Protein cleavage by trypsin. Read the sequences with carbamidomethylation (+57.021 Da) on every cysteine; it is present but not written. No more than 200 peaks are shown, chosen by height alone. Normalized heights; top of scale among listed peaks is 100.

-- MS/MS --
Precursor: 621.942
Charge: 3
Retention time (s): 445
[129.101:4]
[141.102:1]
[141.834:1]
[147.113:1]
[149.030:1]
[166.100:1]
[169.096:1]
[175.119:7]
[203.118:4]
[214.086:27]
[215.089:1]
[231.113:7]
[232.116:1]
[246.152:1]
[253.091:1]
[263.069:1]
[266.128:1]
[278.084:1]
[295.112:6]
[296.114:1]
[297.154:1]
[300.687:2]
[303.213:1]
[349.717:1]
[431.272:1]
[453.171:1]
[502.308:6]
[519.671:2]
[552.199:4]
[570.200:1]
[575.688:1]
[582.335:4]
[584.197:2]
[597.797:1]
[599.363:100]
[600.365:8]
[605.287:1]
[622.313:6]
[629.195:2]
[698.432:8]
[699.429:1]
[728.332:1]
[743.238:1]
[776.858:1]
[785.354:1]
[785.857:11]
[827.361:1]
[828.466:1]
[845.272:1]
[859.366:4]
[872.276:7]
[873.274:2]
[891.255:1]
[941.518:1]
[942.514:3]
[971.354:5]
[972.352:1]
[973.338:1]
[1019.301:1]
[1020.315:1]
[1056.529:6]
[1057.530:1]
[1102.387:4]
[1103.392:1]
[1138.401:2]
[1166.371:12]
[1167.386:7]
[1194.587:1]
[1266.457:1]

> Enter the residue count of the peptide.
15 residues in total.

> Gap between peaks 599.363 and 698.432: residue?
They sit 99.069 apart, and that matches valine (V) (residue mass 99.068).

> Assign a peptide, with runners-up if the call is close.
1. FM(ox)DCTHDNEVPAQKR (confidence 99%)

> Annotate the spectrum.
y5 at 599.363 | b9 at 1166.371 | y6 at 698.432 | y5 M+1 at 600.365 | y1 at 175.119 | b2-CH4SO at 231.113 | y9 at 1056.529 | b2 at 295.112 | y4 at 502.308 | y5-NH3 at 582.335 | b9-CH4SO at 1102.387 | b8-NH3 at 1020.315 | y9 M+1 at 1057.530 | internal-PA-CO at 141.102 | y13^2 at 785.354 | y3 at 431.272 | y8 at 941.518 | internal-PAQ at 297.154 | y2 at 303.213 | y6^2 at 349.717 | y6 M+1 at 699.429 | internal-M(ox)D at 263.069 | internal-PA at 169.096 | internal-HD at 253.091 | b9-CH4SO M+1 at 1103.392 | b2 M+1 at 296.114 | b2-CH4SO M+1 at 232.116